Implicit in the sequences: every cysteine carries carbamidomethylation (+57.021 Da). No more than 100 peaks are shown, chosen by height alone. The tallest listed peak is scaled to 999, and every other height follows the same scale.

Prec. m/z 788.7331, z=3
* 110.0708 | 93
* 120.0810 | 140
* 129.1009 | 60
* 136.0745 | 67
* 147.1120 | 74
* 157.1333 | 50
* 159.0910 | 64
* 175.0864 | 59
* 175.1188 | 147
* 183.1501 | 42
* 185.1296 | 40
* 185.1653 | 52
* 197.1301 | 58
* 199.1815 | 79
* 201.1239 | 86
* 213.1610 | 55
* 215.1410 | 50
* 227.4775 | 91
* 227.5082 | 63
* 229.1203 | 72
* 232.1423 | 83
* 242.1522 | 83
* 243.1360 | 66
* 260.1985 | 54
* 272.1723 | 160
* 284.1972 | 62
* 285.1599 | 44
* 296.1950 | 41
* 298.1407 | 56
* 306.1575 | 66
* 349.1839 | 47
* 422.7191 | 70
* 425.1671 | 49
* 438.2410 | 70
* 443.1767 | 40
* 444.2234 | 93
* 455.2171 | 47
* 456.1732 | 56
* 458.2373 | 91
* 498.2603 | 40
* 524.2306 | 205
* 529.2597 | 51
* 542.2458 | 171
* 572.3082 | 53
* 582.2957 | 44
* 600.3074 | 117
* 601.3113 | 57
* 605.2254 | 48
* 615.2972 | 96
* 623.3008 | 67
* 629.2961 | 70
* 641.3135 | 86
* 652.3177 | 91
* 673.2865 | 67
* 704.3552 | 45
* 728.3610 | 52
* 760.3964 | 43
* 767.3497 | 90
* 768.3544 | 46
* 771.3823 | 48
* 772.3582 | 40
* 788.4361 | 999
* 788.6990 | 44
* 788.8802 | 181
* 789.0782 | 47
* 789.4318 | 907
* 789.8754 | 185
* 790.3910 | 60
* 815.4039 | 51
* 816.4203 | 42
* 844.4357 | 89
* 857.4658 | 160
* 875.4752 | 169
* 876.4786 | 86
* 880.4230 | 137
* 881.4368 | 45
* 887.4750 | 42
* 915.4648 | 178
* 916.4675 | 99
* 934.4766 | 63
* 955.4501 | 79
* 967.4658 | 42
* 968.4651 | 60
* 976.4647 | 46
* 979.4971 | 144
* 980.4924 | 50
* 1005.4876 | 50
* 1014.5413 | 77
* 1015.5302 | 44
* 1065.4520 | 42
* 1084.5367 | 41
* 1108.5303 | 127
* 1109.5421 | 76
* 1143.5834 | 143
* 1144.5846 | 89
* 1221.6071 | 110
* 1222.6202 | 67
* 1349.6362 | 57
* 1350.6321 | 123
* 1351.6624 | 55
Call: RDVQTPFAVELEVLDNHEPR
Est. probability: 99%
Formula: C103H162N30O34
Theoretical neutral mass: 2363.1870 Da
Share of listed intensity explained: 28%
Bonds covered: 13 of 19
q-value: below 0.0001
From protein: ACOT2 protein (ACOT2, A6QQA9)
Species: Bos taurus
Precursor neutral mass: 2363.177 Da
Annotation:
  110.0708 imm H
  120.0810 imm F
  175.1188 y1
  272.1723 y2
  349.1839 b6 2+
  422.7191 b7 2+
  458.2373 b8 2+
  582.2957 b5-H2O
  600.3074 b5
  601.3113 b5 13C
  652.3177 y5
  767.3497 y6
  768.3544 y6 13C
  844.4357 b7
  880.4230 y7
  887.4750 a8
  915.4648 b8
  916.4675 b8 13C
  979.4971 y8
  980.4924 y8 13C
  1014.5413 b9
  1108.5303 y9
  1109.5421 y9 13C
  1143.5834 b10
  1144.5846 b10 13C
  1221.6071 y10
  1222.6202 y10 13C
Further peaks fit a co-eluting peptide: LGLALEQNADSQFWSMKPDGR/3 at m/z 788.38, with y2 232.1423, b3 284.1972, y4 444.2234, y7 790.3910, y8 976.4647

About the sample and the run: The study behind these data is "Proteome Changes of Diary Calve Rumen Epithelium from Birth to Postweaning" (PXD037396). The origin of the sample is Bos taurus. Sample details: strain: Holstein; material: rumen epithelium. Cleavage enzyme: trypsin. Mass spectrometer: Q Exactive HF. Fragmentation method: HCD.